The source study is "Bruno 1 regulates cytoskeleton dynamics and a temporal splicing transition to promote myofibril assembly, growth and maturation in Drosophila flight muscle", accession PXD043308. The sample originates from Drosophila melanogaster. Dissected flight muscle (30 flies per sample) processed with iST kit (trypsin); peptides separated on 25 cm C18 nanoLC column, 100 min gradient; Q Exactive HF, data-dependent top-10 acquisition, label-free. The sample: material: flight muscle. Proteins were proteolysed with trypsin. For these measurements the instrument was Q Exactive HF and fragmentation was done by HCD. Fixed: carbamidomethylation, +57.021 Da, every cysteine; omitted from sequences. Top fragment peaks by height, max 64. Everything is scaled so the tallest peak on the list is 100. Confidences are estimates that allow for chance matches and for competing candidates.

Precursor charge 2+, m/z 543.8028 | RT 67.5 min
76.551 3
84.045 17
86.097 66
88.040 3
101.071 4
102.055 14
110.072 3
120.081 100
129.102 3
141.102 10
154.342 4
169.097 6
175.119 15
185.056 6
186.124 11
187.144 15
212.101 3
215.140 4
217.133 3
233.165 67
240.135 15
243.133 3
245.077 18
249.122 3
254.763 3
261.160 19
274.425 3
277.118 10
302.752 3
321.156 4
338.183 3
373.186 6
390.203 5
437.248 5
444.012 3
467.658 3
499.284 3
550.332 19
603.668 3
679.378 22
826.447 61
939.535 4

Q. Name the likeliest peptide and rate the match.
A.
- FLFEIVYR, very high

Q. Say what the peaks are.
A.
175.12 → y1
338.18 → y2
437.25 → y3
550.33 → y4
679.38 → y5
826.45 → y6
939.54 → y7
261.16 → b2
321.16 → y2-NH3
233.17 → a2
215.14 → internal EI-CO
243.13 → internal EI
249.12 → internal FE-CO
277.12 → internal FE
390.20 → internal LFE
84.05 → imm E-H2O
86.10 → imm L/I
102.06 → imm E
120.08 → imm F

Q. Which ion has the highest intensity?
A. The peak at m/z 120.081 comes from imm F, that is, the immonium ion of phenylalanine.

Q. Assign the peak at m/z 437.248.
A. Assignment for m/z 437.248: y3, i.e. the last 3 residues (VYR), charge 1+.